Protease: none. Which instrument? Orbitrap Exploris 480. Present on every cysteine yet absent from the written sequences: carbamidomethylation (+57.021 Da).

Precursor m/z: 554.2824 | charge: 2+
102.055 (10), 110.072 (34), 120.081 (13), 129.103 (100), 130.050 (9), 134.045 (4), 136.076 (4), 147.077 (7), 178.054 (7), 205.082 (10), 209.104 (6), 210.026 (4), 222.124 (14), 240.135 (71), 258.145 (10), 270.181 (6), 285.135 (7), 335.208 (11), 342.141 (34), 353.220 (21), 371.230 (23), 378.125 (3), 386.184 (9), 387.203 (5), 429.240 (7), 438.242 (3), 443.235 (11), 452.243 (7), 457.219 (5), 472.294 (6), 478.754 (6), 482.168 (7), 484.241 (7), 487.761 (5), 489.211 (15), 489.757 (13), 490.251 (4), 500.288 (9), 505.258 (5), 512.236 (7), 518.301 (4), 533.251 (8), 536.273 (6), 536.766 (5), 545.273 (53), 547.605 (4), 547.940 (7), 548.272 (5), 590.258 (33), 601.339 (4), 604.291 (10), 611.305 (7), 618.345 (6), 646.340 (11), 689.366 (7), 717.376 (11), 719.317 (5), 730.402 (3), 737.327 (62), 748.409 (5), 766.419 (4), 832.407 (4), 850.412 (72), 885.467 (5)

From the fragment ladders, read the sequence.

The neutral mass calculated from the precursor m/z 554.2824 and charge 2+ is 1106.550 Da.

y ladder as read from the C-terminus, with water plus a proton (19.018) as the base:
y1 134.045: +115.027 = D
y2 205.082: +71.037 = A
y3 342.141: +137.059 = H
y4 489.211: +147.070 = F
y5 590.258: +101.047 = T
y6 737.327: +147.069 = F
y7 850.412: +113.085 = L/I
Between the last y ion and the whole peptide (MH+): 257.15 = tentatively E + K, or R + T, order unknown

The b series is read from the N-terminus and starts from a proton (1.007):
b2 258.145: +257.138 = tentatively E + K, or R + T, order unknown
b3 371.230: +113.085 = L/I
b4 518.301: +147.071 = F
b6 766.419: +248.118 = tentatively F + T, order unknown
Between the last b ion and the whole peptide (MH+ - H2O): 323.13 = tentatively H + W, order unknown

That gives (257.138 Da)LFTFHAD; these steps do not settle the rest. L is written for L/I.

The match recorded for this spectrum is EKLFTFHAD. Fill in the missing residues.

257.138 = EK (calculated 257.138)
Peptide mass: 1106.540 Da (calculated).

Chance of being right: 90%
Peaks accounted for: a1+ (102.055) | imm(H) (110.072) | imm(F) (120.081) | y1+ (134.045) | y2+ (205.082) | HA internal (209.104) | b2-H2O+ (240.135) | b2+ (258.145) | FH internal (285.135) | y3+ (342.141) | b3-H2O+ (353.220) | b3+ (371.230) | TFH internal (386.184) | b7-H2O++ (443.235) | b7++ (452.243) | TFHA internal (457.219) | b8-H2O++ (478.754) | b8++ (487.761) | y4+ (489.211) | y8++ (489.757) | b4-H2O+ (500.288) | b4+ (518.301) | FTFH internal (533.251) | p-H2O++ (545.273) | y5+ (590.258) | b5-H2O+ (601.339) | y6-H2O+ (719.317) | y6+ (737.327) | b6-H2O+ (748.409) | b6+ (766.419) | y7-H2O+ (832.407) | y7+ (850.412) | b7-H2O+ (885.467)